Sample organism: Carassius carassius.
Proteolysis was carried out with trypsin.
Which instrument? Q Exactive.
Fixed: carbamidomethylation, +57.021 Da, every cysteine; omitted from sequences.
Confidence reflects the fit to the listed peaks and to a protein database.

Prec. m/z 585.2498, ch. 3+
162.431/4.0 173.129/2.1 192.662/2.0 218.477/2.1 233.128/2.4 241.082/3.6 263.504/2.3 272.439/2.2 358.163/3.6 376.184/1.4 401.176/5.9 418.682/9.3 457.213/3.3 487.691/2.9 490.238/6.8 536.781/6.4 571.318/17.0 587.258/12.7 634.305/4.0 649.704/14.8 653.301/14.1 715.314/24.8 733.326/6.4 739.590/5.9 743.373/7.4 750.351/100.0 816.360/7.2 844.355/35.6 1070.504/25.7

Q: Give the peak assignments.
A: b5^2+ = 358.16, b3 = 401.18, y4 = 490.24, b4 = 587.26, y5 = 653.30, b5 = 715.31, y6-NH3 = 733.33, y6 = 750.35, a6 = 816.36, b6 = 844.36

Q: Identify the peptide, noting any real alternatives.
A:
* RDEWQECPYNNSR [99%]

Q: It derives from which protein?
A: Kelch repeat and BTB domain-containing protein 11-like (LOC113091794, A0A6P6NWR8, Carassius auratus), residues 587 to 599 (not unique: other genes encoding it, 2).